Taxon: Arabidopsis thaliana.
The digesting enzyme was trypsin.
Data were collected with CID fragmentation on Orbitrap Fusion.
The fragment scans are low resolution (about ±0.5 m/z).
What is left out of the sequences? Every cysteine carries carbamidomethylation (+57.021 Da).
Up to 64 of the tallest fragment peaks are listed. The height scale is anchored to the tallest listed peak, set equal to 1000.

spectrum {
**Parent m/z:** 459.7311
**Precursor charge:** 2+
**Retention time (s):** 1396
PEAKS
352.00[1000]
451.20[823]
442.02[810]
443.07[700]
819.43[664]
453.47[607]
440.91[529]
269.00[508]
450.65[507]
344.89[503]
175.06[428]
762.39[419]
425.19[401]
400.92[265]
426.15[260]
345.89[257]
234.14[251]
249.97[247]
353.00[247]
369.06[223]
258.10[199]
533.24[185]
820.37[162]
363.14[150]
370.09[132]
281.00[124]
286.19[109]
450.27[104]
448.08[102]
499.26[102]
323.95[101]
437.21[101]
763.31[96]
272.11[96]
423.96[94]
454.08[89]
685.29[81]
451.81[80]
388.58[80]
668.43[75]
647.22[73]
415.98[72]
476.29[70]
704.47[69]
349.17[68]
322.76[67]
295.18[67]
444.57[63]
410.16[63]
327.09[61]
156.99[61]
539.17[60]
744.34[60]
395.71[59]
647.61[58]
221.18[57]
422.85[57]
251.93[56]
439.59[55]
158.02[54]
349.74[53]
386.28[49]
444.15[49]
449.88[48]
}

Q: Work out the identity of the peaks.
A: 234.14 -> y2 | 363.14 -> y3 | 476.29 -> y4 | 533.24 -> y5 | 647.22 -> y6 | 762.39 -> y7 | 819.43 -> y8 | 410.16 -> y8 2+ | 156.99 -> b2 | 272.11 -> b3 | 386.28 -> b4 | 685.29 -> b7 | 369.06 -> b4-NH3 | 425.19 -> b5-H2O | 539.17 -> b6-NH3 | 450.65 -> prec-H2O 2+ | 763.31 -> y7 isotope | 820.37 -> y8 isotope

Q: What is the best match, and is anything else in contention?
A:
  VGDNGLESK - secure, 99%

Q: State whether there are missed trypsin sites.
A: None were missed.